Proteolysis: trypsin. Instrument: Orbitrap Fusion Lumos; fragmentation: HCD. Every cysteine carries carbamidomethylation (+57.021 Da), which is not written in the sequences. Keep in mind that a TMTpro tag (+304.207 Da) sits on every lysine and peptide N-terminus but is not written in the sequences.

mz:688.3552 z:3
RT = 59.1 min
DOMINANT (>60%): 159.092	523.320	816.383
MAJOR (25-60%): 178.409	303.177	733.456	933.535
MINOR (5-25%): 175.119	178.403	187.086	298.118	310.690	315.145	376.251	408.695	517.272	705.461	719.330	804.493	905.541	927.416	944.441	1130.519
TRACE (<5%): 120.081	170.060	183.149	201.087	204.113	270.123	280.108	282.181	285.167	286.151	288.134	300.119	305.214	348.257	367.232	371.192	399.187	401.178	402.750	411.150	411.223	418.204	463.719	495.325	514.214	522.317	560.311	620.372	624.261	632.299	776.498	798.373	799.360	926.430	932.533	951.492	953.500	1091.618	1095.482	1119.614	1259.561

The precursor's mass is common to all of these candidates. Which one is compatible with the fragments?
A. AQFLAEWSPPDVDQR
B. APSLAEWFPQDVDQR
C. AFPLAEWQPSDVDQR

C; AFPLAEWQPSDVDQR.

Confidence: 99%
Peak identities:
816.383,y7
523.320,b2
159.092,immonium W
303.177,y2
933.535,b6
733.456,b4
804.493,b5
376.251,b1
517.272,y4
927.416,y8-NH3
719.330,y6
944.441,y8
408.695,y7 2+
1130.519,y9
315.145,internal WQ
705.461,a4
905.541,a6
175.119,y1
632.299,y5
300.119,internal PSD
798.373,y7-H2O
286.151,y2-NH3
495.325,a2
418.204,y3
926.430,y8-H2O
514.214,internal PSDVD
201.087,internal AE
463.719,y8-H2O 2+
1119.614,b7
776.498,a5
1259.561,y10
1091.618,a7
305.214,whole tag
348.257,a1
620.372,b3
411.223,internal PLAE
799.360,y7-NH3
282.181,internal PLA
399.187,internal PSDV
120.081,immonium F
285.167,y2-H2O
401.178,y3-NH3